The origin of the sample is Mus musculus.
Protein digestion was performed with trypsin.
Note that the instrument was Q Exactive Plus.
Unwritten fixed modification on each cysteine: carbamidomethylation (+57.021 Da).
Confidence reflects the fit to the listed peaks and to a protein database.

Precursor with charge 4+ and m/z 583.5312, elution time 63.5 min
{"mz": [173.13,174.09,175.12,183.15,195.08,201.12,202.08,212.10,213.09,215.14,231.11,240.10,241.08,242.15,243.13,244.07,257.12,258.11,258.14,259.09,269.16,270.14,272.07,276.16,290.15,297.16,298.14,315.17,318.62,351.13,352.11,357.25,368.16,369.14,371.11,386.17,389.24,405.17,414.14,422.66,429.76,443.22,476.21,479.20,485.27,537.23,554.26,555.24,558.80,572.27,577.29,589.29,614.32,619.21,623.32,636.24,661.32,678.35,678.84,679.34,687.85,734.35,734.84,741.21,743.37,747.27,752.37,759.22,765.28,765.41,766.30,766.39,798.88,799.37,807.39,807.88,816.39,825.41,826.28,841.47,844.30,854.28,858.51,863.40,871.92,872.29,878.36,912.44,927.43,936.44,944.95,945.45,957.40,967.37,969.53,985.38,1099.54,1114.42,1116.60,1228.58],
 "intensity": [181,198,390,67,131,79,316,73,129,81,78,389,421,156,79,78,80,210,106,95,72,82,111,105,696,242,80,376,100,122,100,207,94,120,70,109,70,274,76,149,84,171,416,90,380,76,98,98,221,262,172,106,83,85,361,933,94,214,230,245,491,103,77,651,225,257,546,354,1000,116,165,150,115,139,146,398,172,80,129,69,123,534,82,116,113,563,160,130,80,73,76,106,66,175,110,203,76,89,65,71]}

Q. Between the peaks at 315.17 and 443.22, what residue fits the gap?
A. The observed gap, 128.05, agrees with the residue mass of glutamine (Q), 128.06.

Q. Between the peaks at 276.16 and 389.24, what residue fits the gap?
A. Between the peaks lies a gap of 113.08, matching leucine or isoleucine (L/I), for which the residue mass is 113.08.

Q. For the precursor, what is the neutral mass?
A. (m/z − 1.00728) × 4 = 2330.096 Da.

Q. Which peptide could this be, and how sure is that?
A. NSLQEQQEEEEEARKNLEK
Probability: 0.99

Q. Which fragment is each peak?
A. 276.16 y2 | 389.24 y3 | 858.51 y7 | 429.76 y7^2+ | 1116.60 y9 | 558.80 y9^2+ | 623.32 y10^2+ | 687.85 y11^2+ | 752.37 y12^2+ | 816.39 y13^2+ | 944.95 y15^2+ | 202.08 b2 | 315.17 b3 | 443.22 b4 | 572.27 b5 | 258.14 y2-18 | 485.27 y4-18 | 614.32 y10-18^2+ | 678.84 y11-18^2+ | 743.37 y12-18^2+ | 807.39 y13-18^2+ | 807.88 y13-17^2+ | 871.92 y14-17^2+ | 936.44 y15-17^2+ | 297.16 b3-18 | 298.14 b3-17 | 554.26 b5-18 | 555.24 b5-17 | 174.09 a2 | 368.16 int(QEQ-18) | 386.17 int(QEQ) | 679.34 y11-18^2+ iso1 | 945.45 y15^2+ iso1
Further peaks fit a co-eluting peptide: ECCHGDLLECADDR (3+, m/z 583.89): 175.12 y1 | 290.15 y2 | 405.17 y3 | 476.21 y4 | 636.24 y5 | 759.22 b6 | 765.28 y6 | 878.36 y7 | 985.38 b8